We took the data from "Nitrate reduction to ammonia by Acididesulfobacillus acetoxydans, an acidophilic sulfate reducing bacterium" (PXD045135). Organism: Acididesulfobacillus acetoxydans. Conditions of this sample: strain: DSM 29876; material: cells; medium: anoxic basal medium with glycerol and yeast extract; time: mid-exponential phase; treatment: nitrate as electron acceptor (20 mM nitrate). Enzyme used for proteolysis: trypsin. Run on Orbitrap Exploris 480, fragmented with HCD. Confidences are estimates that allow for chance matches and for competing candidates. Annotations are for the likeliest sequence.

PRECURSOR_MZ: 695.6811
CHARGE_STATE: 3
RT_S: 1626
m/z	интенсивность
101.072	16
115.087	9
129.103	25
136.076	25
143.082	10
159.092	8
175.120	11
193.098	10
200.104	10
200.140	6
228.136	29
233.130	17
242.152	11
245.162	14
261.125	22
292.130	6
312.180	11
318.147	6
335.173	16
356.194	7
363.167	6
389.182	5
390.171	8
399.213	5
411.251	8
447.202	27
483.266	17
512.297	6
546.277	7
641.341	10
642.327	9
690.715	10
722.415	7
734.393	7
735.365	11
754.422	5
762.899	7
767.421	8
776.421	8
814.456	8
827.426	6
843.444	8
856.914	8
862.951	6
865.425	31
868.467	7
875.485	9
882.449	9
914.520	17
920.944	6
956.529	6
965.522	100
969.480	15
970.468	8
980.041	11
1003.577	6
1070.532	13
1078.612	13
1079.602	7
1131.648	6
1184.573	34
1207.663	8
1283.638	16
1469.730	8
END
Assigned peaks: 175.12 [y1], 312.18 [y2], 411.25 [y3], 767.42 [y6], 882.45 [y7], 969.48 [y8], 1070.53 [y9], 1184.57 [y10], 1283.64 [y11], 642.33 [y11²⁺], 1469.73 [y12], 735.37 [y12²⁺], 865.43 [y14²⁺], 228.14 [b3], 356.19 [b4], 856.91 [y14-NH3²⁺], 920.94 [y15-NH3²⁺], 200.14 [a3], 389.18 [internal QPY], 546.28 [internal PYWV], 101.07 [immonium Q], 136.08 [immonium Y], 159.09 [immonium W]
Rank 1: GGLQPYWVNTSDNELVHR
Estimated confidence: 0.99
Also possible: none
Mods: none; Calculated monoisotopic mass: 2084.0076 Da; Intensity explained: 37%; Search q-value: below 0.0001; From protein: AAA-ATPase-like protein (DEACI_1869, A0A8S0XBG6); Position in protein: 302-319; Taxon: Acididesulfobacillus acetoxydans
Probably co-isolated: KMAEAIAAGIQKVNSDITVK/3 at m/z 696.39, with 776.42 [y7], 843.44 [b9], 875.49 [y8], 956.53 [b10], 1131.65 [y10]